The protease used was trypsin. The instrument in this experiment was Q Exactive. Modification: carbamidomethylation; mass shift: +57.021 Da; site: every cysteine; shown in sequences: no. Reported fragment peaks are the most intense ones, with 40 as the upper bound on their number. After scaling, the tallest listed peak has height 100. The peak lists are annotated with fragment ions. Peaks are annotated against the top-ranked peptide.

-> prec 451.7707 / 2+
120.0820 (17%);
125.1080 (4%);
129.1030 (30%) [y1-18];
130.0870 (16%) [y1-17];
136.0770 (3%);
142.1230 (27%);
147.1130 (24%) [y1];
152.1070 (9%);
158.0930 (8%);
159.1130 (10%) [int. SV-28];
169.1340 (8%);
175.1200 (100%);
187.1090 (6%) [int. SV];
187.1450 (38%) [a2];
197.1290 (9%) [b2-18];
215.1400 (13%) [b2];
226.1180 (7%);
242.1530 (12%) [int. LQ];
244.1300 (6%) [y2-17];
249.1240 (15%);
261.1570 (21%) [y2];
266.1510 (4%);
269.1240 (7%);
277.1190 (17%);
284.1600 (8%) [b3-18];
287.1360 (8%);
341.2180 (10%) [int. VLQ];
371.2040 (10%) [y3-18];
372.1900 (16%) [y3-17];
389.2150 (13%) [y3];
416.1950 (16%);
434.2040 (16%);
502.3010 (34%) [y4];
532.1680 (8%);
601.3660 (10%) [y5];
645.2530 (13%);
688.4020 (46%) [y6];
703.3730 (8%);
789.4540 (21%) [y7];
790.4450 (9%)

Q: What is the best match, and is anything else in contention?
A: LTSVLQNK (confidence 99%)

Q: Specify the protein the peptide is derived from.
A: Alanine--tRNA ligase (ALATS, P36428), residues 300 to 307; it is shared, with other genes numbering 4.

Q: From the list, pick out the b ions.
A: b2.

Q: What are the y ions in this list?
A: y1, y2, y3, y4, y5, y6 and y7.

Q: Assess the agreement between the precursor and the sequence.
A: The calculated m/z equals 451.7689; accordingly, the error equals +3.9 ppm.